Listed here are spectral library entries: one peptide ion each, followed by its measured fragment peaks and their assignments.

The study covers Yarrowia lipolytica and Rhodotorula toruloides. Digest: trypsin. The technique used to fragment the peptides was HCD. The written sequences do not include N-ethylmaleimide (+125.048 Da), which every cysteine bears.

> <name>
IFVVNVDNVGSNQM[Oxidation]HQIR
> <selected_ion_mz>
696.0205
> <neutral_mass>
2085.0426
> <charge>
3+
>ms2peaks
pk 120.081 23 [imm F]
pk 171.149 7
pk 175.119 10 [y1]
pk 178.323 8
pk 186.124 5 [int. VN-CO]
pk 207.113 5
pk 214.119 9 [int. VN]
pk 219.149 7 [int. FV-CO]
pk 233.165 67 [a2]
pk 247.144 6 [int. FV]
pk 261.160 78 [b2]
pk 283.145 5
pk 313.187 10 [int. VVN]
pk 329.146 6 [int. NVD]
pk 360.229 29 [b3]
pk 416.263 6 [y3]
pk 530.207 6
pk 531.239 5
pk 542.259 6
pk 543.761 10 [y9^2+]
pk 547.235 5
pk 553.322 6 [y4]
pk 593.297 8 [y10^2+]
pk 620.280 5
pk 633.827 4
pk 641.325 4
pk 650.314 19 [y11^2+]
pk 668.463 7
pk 669.343 4
pk 675.831 9 [y12-CH4SO^2+]
pk 678.278 7
pk 700.354 6 [y5]
pk 707.829 49 [y12^2+]
pk 725.366 5 [y13-CH4SO^2+]
pk 757.364 28 [y13^2+]
pk 762.357 5
pk 782.385 9 [y14-CH4SO^2+]
pk 805.375 4 [y14-H2O^2+]
pk 805.873 13 [y14-NH3^2+]
pk 814.385 85 [y14^2+]
pk 819.870 7
pk 831.916 23 [y15-CH4SO^2+]
pk 855.408 13 [y15-NH3^2+]
pk 863.919 100 [y15^2+]
pk 869.407 6
pk 881.453 17 [y16-CH4SO^2+]
pk 904.446 4 [y16-H2O^2+]
pk 904.936 12 [y16-NH3^2+]
pk 913.452 100 [y16^2+]
pk 926.448 5
pk 942.452 5 [y7]
pk 954.991 4 [y17-CH4SO^2+]
pk 978.469 4 [y17-NH3^2+]
pk 986.986 19 [y17^2+]
pk 1017.523 6
pk 1022.507 11 [y9-CH4SO]
pk 1029.488 6 [y8]
pk 1069.498 4
pk 1080.474 5
pk 1086.508 37 [y9]
pk 1185.567 6 [y10]
pk 1299.618 7 [y11]
pk 1350.651 4 [y12-CH4SO]
pk 1414.646 9 [y12]
Confidence: secure

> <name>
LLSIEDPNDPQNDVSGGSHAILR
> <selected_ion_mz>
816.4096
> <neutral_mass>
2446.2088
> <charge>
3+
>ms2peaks
pk 119.615 6
pk 120.090 6
pk 128.795 7
pk 151.176 8
pk 157.961 9
pk 160.770 8
pk 173.127 27 [int. LS-CO]
pk 175.118 28 [y1]
pk 178.326 38
pk 199.179 38 [a2]
pk 201.122 12 [int. LS]
pk 227.175 27 [b2]
pk 245.082 11
pk 296.195 21 [b3-H2O]
pk 314.207 14 [b3]
pk 327.128 14 [int. DPN]
pk 381.284 12
pk 394.936 10
pk 439.731 10
pk 498.175 9
pk 517.286 14
pk 725.872 50 [y14^2+]
pk 799.398 12
pk 810.452 24 [y8]
pk 879.921 15 [y17-H2O^2+]
pk 880.431 20 [y17-NH3^2+]
pk 888.935 100 [y17^2+]
pk 889.449 12
pk 897.490 61 [y9]
pk 946.444 19 [y18^2+]
pk 996.553 16 [y10]
pk 998.429 11
pk 1001.975 16 [y19-H2O^2+]
pk 1010.970 20 [y19^2+]
pk 1065.690 11
pk 1111.028 28 [y21^2+]
pk 1111.577 23 [y11]
pk 1190.620 14
pk 1225.617 14 [y12]
pk 1410.803 10
pk 1450.723 28 [y14]
pk 1687.530 11
Confidence: secure

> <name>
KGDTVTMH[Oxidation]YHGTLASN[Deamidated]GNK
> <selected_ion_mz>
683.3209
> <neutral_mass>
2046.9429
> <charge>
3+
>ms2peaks
pk 110.070 6 [imm H]
pk 129.100 51 [y1-H2O]
pk 130.085 5 [y1-NH3]
pk 147.111 11 [y1]
pk 178.314 7
pk 178.329 3
pk 226.116 7
pk 244.125 3 [y2-NH3]
pk 247.620 3
pk 261.155 4 [y2]
pk 283.138 5 [b3-H2O]
pk 301.147 14 [b3]
pk 318.173 38 [y3]
pk 500.241 6 [y10^2+]
pk 501.264 6 [b5]
pk 520.233 7 [y5]
pk 566.249 3
pk 579.765 13
pk 591.268 9 [y6]
pk 593.762 18 [b10^2+]
pk 622.275 8 [b11^2+]
pk 631.287 4
pk 649.785 4 [y12-NH3^2+]
pk 650.648 5
pk 655.378 12
pk 658.298 12 [y12^2+]
pk 663.789 7 [b12-H2O^2+]
pk 665.311 4
pk 665.631 4
pk 668.635 6
pk 671.299 4
pk 671.634 14
pk 672.793 15 [b12^2+]
pk 677.308 71 [precursor-H2O^3+]
pk 677.638 100 [precursor-NH3^3+]
pk 704.347 9 [y7]
pk 715.335 7 [b7-H2O]
pk 720.331 9 [b13-H2O^2+]
pk 723.817 10 [y13^2+]
pk 729.332 10 [b13^2+]
pk 733.342 6 [b7]
pk 764.853 13 [b14^2+]
pk 765.344 10 [y14-H2O^2+]
pk 774.337 34 [y14^2+]
pk 787.349 4
pk 799.369 6 [b15-H2O^2+]
pk 805.384 5 [y8]
pk 823.870 14 [y15^2+]
pk 856.879 9 [b16-H2O^2+]
pk 862.414 19 [y9]
pk 865.882 54 [b16^2+]
pk 874.395 25 [y16^2+]
pk 885.385 4 [b17-H2O^2+]
pk 886.392 6 [b8]
pk 894.387 12 [b17^2+]
pk 931.905 16 [y17^2+]
pk 942.905 8 [b18-NH3^2+]
pk 951.407 23 [b18^2+]
pk 951.904 29 [y18-NH3^2+]
pk 960.415 74 [y18^2+]
pk 999.481 4 [y10]
pk 1178.526 5
pk 1401.585 4
pk 1602.693 4
Confidence: probable

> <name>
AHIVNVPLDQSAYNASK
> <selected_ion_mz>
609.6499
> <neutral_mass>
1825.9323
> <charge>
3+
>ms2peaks
pk 129.101 3 [y1-H2O]
pk 136.075 4 [imm Y]
pk 141.101 3
pk 147.112 4 [y1]
pk 169.096 3
pk 175.118 8
pk 178.310 4
pk 178.328 5
pk 183.147 11 [int. PL-CO]
pk 209.102 11 [b2]
pk 211.142 6 [int. PL]
pk 234.143 5 [y2]
pk 244.092 4 [int. DQ]
pk 286.139 5
pk 301.188 2
pk 305.179 3 [y3]
pk 317.684 3 [b6^2+]
pk 322.185 14 [b3]
pk 326.169 22 [int. PLD]
pk 343.198 3
pk 345.186 3
pk 366.213 8 [b7^2+]
pk 377.100 3
pk 385.209 5
pk 419.223 8 [y4]
pk 421.255 6 [b4]
pk 425.706 5 [y8-H2O^2+]
pk 432.219 3
pk 454.229 5 [int. PLDQ]
pk 479.241 3
pk 503.729 3
pk 521.280 3
pk 523.242 2
pk 535.297 26 [b5]
pk 559.225 4
pk 577.238 3
pk 582.287 19 [y5]
pk 588.285 8 [y11-H2O^2+]
pk 588.776 3 [y11-NH3^2+]
pk 597.293 22 [y11^2+]
pk 606.370 10 [a6]
pk 617.336 5 [b6-NH3]
pk 619.268 2
pk 634.365 100 [b6]
pk 653.322 17 [y6]
pk 658.296 7
pk 661.261 3
pk 740.355 38 [y7]
pk 844.494 5 [b8]
pk 850.393 3 [y8-H2O]
pk 851.388 13 [y8-NH3]
pk 868.416 10 [y8]
pk 948.391 3
pk 959.529 5 [b9]
pk 963.548 3
pk 965.439 4 [y9-H2O]
pk 966.418 3 [y9-NH3]
pk 983.439 33 [y9]
pk 1050.577 8
pk 1079.520 3
pk 1096.517 10 [y10]
pk 1193.585 8 [y11]
pk 1261.742 3
pk 1605.263 3
Confidence: secure